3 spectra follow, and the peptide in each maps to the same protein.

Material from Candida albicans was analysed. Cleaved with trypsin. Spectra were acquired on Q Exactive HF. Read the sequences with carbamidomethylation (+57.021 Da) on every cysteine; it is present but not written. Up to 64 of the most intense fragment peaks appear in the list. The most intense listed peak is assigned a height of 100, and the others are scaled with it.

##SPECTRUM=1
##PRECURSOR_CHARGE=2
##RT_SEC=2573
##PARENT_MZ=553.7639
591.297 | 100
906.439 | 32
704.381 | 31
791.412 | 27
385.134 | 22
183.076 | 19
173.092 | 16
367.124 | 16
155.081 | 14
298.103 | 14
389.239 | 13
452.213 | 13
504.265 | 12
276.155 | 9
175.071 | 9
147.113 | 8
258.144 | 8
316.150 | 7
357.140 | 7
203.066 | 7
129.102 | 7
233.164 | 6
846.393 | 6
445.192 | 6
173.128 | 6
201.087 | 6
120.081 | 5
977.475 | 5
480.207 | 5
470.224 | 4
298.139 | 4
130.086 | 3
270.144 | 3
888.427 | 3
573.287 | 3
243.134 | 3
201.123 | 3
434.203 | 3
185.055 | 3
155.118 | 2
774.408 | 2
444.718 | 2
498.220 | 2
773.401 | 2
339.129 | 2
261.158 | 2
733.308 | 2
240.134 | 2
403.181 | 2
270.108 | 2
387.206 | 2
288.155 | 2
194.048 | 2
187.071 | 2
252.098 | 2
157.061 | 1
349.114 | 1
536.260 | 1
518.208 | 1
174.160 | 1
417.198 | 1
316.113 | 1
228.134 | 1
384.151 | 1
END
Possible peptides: {"EADSISDLEK": "99%"}
Annotation: 129.102: y1-H2O+, 130.086: y1-NH3+, 147.113: y1+, 173.092: a2+, 173.128: int. SI-CO, 175.071: int. DS-CO, 183.076: b2-H2O+, 185.055: int. DS-H2O, 187.071: int. AD, 201.087: b2+, 201.123: int. SI, 203.066: int. DS, 243.134: int. LE, 258.144: y2-H2O+, 270.144: int. SIS-H2O, 276.155: y2+, 288.155: int. SIS, 298.103: b3-H2O+, 298.139: int. DSI-H2O, 316.113: b3+, 316.150: int. DSI, 385.134: b4-H2O+, 387.206: y7-H2O++, 389.239: y3+, 403.181: int. DSIS, 444.718: y8-H2O++, 445.192: int. SDLE, 498.220: b5-H2O+, 504.265: y4+, 573.287: y5-H2O+, 591.297: y5+, 704.381: y6+, 773.401: y7-H2O+, 791.412: y7+, 888.427: y8-H2O+, 906.439: y8+, 977.475: y9+

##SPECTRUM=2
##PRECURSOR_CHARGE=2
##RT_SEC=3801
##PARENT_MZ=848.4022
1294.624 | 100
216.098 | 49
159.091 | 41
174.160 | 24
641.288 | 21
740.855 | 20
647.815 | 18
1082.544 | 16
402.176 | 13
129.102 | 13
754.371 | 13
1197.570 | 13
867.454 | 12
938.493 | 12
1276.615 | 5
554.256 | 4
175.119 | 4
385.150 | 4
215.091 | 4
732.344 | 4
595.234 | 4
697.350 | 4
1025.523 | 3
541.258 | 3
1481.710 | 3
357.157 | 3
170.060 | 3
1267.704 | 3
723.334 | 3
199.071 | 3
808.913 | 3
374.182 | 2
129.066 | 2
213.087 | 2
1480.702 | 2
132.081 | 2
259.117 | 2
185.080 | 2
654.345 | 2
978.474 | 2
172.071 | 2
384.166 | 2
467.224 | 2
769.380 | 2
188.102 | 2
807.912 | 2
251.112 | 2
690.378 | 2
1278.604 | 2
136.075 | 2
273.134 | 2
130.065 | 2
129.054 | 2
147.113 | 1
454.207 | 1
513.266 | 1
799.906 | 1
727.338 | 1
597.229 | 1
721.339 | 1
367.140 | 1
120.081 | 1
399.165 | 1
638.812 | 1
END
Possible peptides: {"TNWPDGSALISSYER": "99%"}
Annotation: 136.075: immonium Y, 159.091: immonium W, 175.119: y1+, 188.102: a2+, 199.071: b2-NH3+, 213.087: int. PD, 216.098: b2+, 374.182: a3+, 384.166: b3-H2O+, 385.150: b3-NH3+, 399.165: int. WPD, 402.176: b3+, 467.224: y3+, 513.266: y9++, 541.258: int. PDGSAL, 554.256: y4+, 597.229: b5-NH3+, 638.812: y12-H2O++, 641.288: y5+, 647.815: y12++, 732.344: y13-NH3++, 740.855: y13++, 754.371: y6+, 867.454: y7+, 938.493: y8+, 1025.523: y9+, 1082.544: y10+, 1197.570: y11+, 1276.615: y12-H2O+, 1294.624: y12+, 1480.702: y13+, 1481.710: y13+ isotope

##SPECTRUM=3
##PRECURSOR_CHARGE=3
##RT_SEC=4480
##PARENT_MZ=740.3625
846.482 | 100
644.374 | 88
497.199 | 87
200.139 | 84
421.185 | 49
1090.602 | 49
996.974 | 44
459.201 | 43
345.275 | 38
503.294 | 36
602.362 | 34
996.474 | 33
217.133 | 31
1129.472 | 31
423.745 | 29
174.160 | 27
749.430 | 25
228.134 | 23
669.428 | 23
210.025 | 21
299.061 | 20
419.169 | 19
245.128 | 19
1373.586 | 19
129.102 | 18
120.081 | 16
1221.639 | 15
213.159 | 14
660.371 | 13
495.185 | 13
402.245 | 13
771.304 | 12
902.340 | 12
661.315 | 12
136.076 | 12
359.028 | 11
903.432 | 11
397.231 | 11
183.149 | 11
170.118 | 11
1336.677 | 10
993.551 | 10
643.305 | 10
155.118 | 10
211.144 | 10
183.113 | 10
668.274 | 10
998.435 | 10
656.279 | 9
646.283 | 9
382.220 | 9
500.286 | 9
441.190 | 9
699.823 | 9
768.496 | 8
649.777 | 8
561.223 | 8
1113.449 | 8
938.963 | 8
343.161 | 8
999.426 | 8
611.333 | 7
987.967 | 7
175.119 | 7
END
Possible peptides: {"NIDAFANHDMPFPFVTGLGR": "99%"}
Annotation: 120.081: immonium F, 175.119: y1+, 200.139: a2+, 217.133: int. PF-CO, 228.134: b2+, 245.128: int. PF, 343.161: b3+, 402.245: y4+, 423.745: y8++, 503.294: y5+, 602.362: y6+, 749.430: y7+, 846.482: y8+, 938.963: y17++, 987.967: y18-NH3++, 993.551: y9+, 996.474: y18++, 996.974: y18++ isotope, 998.435: b9+, 1090.602: y10+, 1129.472: b10+, 1221.639: y11+, 1336.677: y12+, 1373.586: b12+

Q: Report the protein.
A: Lysophospholipase (PLB4.5, A0A1D8PGF0).

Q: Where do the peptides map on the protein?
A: EADSISDLEK (54-63), NIDAFANHDMPFPFVTGLGR (278-297), TNWPDGSALISSYER (465-479).

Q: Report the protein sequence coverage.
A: Coverage 6% (45/702 residues).